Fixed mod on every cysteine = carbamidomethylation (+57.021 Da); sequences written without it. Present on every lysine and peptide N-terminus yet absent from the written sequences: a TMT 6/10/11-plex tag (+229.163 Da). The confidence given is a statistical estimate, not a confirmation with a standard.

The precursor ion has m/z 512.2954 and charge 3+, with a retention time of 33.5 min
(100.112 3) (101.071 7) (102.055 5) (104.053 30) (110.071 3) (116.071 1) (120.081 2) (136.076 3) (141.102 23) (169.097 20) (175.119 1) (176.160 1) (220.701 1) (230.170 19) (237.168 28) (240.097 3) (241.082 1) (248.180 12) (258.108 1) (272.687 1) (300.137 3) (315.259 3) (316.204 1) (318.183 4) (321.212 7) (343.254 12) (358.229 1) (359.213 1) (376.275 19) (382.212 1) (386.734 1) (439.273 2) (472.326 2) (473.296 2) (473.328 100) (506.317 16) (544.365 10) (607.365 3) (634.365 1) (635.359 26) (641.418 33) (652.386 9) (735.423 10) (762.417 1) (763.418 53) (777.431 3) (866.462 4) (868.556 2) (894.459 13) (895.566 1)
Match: LYEQMPAPK, probability 0.99
Modified residues: only the fixed ones; Molecular formula: C65[13C]8H117N13[15N]2O18S; Protein match: NADH-quinone oxidoreductase subunit B (nuoB, A0A6P1ZN19); Organism: Oceanidesulfovibrio marinus; Order not shown by the fragments: none
Labelled peaks:
101.071,Imm-Q
102.055,Imm-E
104.053,Imm-M
136.076,Imm-Y
141.102,internal-PA-CO
169.097,internal-PA
230.170,whole tag
237.168,y2²⁺
240.097,internal-EQ-H2O
258.108,internal-EQ
272.687,y3²⁺
300.137,internal-MPA
315.259,a1
321.212,y4²⁺
343.254,b1
376.275,y1
386.734,y5²⁺
473.328,y2
506.317,b2
544.365,y3
607.365,a3
635.359,b3
641.418,y4
735.423,a4
763.418,b4
866.462,a5
894.459,b5

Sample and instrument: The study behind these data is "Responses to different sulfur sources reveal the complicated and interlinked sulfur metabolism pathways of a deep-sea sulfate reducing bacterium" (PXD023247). The biological material was derived from Oceanidesulfovibrio marinus. Sample conditions: run type: fraction series; strain: CS1; material: cells. The protein sample was treated with trypsin for digestion. Instrument = Q Exactive Plus; fragmentation = HCD.